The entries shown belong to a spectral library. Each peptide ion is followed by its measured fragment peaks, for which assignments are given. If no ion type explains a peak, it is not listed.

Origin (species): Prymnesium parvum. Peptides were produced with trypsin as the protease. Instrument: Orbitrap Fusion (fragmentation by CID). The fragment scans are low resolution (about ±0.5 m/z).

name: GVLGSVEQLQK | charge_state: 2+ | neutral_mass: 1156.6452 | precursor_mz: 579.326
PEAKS
- 270.16:16 [b3]
- 275.27:11 [y2]
- 327.19:8 [b4]
- 388.21:11 [y3]
- 396.21:15 [b5-18]
- 414.28:64 [b5]
- 415.22:11 [b5 isotope]
- 495.27:31 [b6-18]
- 501.34:100 [y9(2+)]
- 513.28:60 [b6]
- 514.26:9 [b6 isotope]
- 516.23:27 [y4]
- 570.30:68 [prec-18(2+)]
- 642.36:16 [b7]
- 645.42:55 [y5]
- 744.44:33 [y6]
- 831.49:23 [y7]
- 832.51:11 [y7 isotope]
- 883.49:23 [b9]
- 884.60:8 [b9 isotope]
- 888.58:66 [y8]
- 889.53:31 [y8 isotope]
- 993.47:8 [b10-18]
- 1011.65:45 [b10]
- 1012.58:23 [b10 isotope]
$$$$
Certainty: 99%

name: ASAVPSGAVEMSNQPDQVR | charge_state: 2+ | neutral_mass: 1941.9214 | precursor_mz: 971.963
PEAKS
- 301.20:2 [a4]
- 329.29:5 [b4]
- 402.23:5 [y3]
- 614.33:46 [y5]
- 623.21:2 [b8-18]
- 641.32:4 [b8]
- 722.47:6 [b9-18]
- 740.32:8 [b9]
- 742.30:5 [y6]
- 807.88:100 [y15(2+)]
- 856.54:9 [y7]
- 869.59:4 [b10]
- 893.10:2 [y17(2+)]
- 927.53:2 [y18-18(2+)]
- 943.58:20 [y8]
- 963.06:4 [prec-18(2+)]
- 982.41:3 [b11-18]
- 1000.34:5 [b11]
- 1074.49:20 [y9]
- 1201.48:4 [b13]
- 1203.58:20 [y10]
- 1302.63:10 [y11]
- 1311.55:3 [b14-18]
- 1312.60:7 [b14-17]
- 1329.63:23 [b14]
- 1373.79:4 [y12]
- 1430.58:5 [y13]
- 1517.81:3 [y14]
- 1614.76:75 [y15]
- 1669.78:3 [b17]
- 1768.80:8 [b18]
$$$$
Certainty: 99%

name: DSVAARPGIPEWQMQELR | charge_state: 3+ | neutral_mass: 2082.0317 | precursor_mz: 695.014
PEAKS
- 284.16:19 [b3-18]
- 288.24:12 [y2]
- 302.14:11 [b3]
- 355.13:8 [b4-18]
- 373.30:13 [b4]
- 417.32:8 [y3]
- 434.30:19 [b9(2+)]
- 545.30:19 [y4]
- 600.34:32 [b6]
- 608.78:100 [y9(2+)]
- 640.36:12 [b12(2+)]
- 676.37:33 [y5]
- 677.23:15 [y5 isotope]
- 742.40:23 [y12(2+)]
- 804.49:20 [y6]
- 820.52:11 [y13(2+)]
- 849.50:9 [b9-18]
- 855.90:23 [y14(2+)]
- 867.57:97 [b9]
- 868.41:11 [b9 isotope]
- 891.55:62 [y15(2+)]
- 940.97:12 [y16(2+)]
- 1093.65:10 [b11]
- 1216.61:17 [y9]
$$$$
Certainty: 99%

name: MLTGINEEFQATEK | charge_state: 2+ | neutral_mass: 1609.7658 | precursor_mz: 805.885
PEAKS
- 346.21:20 [b3]
- 385.17:13 [b4-18]
- 448.27:45 [y4]
- 488.29:25 [a5]
- 516.32:18 [b5]
- 548.22:12 [y9(2+)]
- 576.30:22 [y5]
- 683.83:69 [y12(2+)]
- 723.39:30 [y6]
- 796.86:73 [prec-18(2+)]
- 852.51:35 [y7]
- 1095.47:100 [y9]
- 1163.57:13 [b10]
- 1208.59:14 [y10]
- 1265.63:37 [y11]
- 1335.76:12 [b12]
$$$$
Certainty: 99%

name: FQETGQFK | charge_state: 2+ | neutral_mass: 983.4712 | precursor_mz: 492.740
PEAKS
- 259.10:17 [b2-17]
- 276.19:62 [b2]
- 294.21:6 [y2]
- 405.19:14 [b3]
- 419.21:5 [y7(2+)]
- 479.32:9 [y4]
- 483.75:27 [prec-18(2+)]
- 580.33:21 [y5]
- 581.30:10 [y5 isotope]
- 691.32:8 [b6]
- 692.15:3 [b6 isotope]
- 709.40:100 [y6]
- 710.33:41 [y6 isotope]
- 838.46:10 [b7]
$$$$
Certainty: 99%

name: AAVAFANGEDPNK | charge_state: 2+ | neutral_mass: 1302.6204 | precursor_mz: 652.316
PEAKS
- 242.08:9 [b3]
- 313.24:11 [b4]
- 358.20:24 [y3]
- 432.36:8 [a5]
- 460.22:25 [b5]
- 473.29:20 [y4]
- 531.20:16 [b6]
- 602.36:19 [y5]
- 628.43:12 [b7-17]
- 643.23:100 [prec-18(2+)]
- 659.26:9 [y6]
- 773.35:17 [y7]
- 831.37:18 [b9]
- 844.42:33 [y8]
- 845.31:7 [y8 isotope]
- 946.50:24 [b10]
- 991.51:43 [y9]
- 1062.55:18 [y10]
$$$$
Certainty: 99%